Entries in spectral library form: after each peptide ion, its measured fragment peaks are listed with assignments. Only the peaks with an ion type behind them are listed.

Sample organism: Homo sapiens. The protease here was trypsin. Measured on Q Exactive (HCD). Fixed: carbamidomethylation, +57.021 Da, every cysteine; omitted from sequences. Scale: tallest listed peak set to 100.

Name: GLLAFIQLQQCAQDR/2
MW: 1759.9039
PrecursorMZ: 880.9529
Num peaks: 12
171.112 50 b2
175.118 52 y1
284.195 61 b3
355.232 39 b4
418.198 37 y3
501.228 43 y8-17^2
777.331 38 y6
905.377 69 y7
1018.469 66 y8
1146.520 100 y9
1259.617 66 y10
1406.679 58 y11
How sure: 0.90

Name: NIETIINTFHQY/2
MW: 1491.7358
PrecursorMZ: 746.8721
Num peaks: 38
110.071 11 imm H
120.080 2 imm F
136.075 5 imm Y
187.143 2 TI-28 internal
200.138 100 a2
211.106 5 b2-17
213.085 6 ET-18 internal
215.137 3 TI internal
216.096 3 NT internal
228.133 38 b2
231.096 3 ET internal
266.123 13 HQ internal
285.132 6 FH internal
292.128 8 y2-18
293.109 5 y2-17
310.139 5 y2
326.170 8 IET-18 internal
329.180 3 a3
340.149 3 b3-17
344.180 4 IET internal
357.175 12 b3
386.180 3 TFH internal
440.210 14 b4-18
447.196 29 y3
458.223 8 b4
500.222 5 NTFH internal
514.237 2 TFHQ internal
553.296 6 b5-18
571.309 2 b5
594.263 6 y4
695.314 8 y5
792.324 6 y6-17
809.350 14 y6
905.406 4 y7-17
922.435 14 y7
1035.521 4 y8
1136.569 9 y9
1265.610 10 y10
How sure: 0.99

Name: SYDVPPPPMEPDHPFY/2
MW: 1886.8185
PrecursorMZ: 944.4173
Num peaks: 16
136.075 64 imm Y
223.107 64 a2
251.101 36 b2
366.128 100 b3
426.202 52 y3
455.194 15 PPME internal
615.268 36 y10^2
663.795 20 y11^2
664.297 27 y11^2 iso1
667.273 23 PPMEPD internal
712.314 29 y12^2
775.337 20 y6
1132.482 32 y9
1229.522 63 y10
1326.589 46 y11
1423.646 54 y12
How sure: 0.99